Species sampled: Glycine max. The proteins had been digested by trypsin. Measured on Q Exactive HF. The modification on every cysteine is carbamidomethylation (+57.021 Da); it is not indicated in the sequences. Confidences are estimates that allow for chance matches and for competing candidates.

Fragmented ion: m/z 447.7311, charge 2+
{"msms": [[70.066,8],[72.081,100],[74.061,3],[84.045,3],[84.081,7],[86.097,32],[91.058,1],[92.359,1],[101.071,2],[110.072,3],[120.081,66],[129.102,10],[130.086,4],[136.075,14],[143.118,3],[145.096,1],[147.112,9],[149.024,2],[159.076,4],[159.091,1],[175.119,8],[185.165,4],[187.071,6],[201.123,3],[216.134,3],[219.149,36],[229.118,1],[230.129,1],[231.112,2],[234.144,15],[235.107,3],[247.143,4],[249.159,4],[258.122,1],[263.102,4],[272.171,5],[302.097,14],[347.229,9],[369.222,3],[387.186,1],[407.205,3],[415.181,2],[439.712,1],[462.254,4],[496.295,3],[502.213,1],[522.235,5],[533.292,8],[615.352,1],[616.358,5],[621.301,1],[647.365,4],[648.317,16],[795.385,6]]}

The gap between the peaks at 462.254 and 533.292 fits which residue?
The match is alanine (A): gap 71.038, residue mass 71.037.

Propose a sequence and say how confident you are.
VFDADLSK [99%]

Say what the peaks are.
y1	147.112
y2	234.144
y3	347.229
y4	462.254
y5	533.292
y6	648.317
y7	795.385
b2	247.143
y1-H2O	129.102
y1-NH3	130.086
y2-H2O	216.134
a2	219.149
int DA-CO	159.076
int DA	187.071
int LS	201.123
int DL	229.118
int FD-CO	235.107
int FD	263.102
int DAD	302.097
int ADLS	387.186
int DADL	415.181
V immonium	72.081
K-NH3 immonium	84.081
L/I immonium	86.097
F immonium	120.081

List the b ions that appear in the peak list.
b2.

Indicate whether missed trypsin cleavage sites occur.
It has none.

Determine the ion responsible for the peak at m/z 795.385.
That's y7 at m/z 795.385, in other words the last 7 residues (FDADLSK), charge 1+.